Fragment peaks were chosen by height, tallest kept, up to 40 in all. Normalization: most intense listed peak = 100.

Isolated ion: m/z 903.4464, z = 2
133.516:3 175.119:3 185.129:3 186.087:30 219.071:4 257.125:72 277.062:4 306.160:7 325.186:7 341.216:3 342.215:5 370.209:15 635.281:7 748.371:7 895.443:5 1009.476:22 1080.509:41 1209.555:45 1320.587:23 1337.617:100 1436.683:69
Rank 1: ANALVQEANFLAEEMR (confident)
Formula: C77H124N22O26S | Precursor error: +0.3 ppm | Share of listed intensity explained: 96% | Observed mass: 1804.878 Da | Residues the ladder does not order: A1-N2, A12-E14
Fragment ions: y(1) (175.119), int(AL) (185.129), b(2) (186.087), b(3) (257.125), y(2) (306.160), int(LVQ) (341.216), a(4) (342.215), b(4) (370.209), y(5) (635.281), y(6) (748.371), y(7) (895.443), y(8) (1009.476), y(9) (1080.509), y(10) (1209.555), y(11)-NH3 (1320.587), y(11) (1337.617), y(12) (1436.683)

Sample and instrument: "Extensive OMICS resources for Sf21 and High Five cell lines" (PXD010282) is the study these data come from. The study's record names Spodoptera frugiperda and Trichoplusia ni. The sample: strain: High Five; material: cells; extract: tryptic peptides, high pH reversed-phase prefractionated; method: MaxQuant Andromeda peak list, HCD FTMS. Proteins were digested with trypsin. Processing: isotope clusters collapsed and converted to charge 1; other peaks left as measured.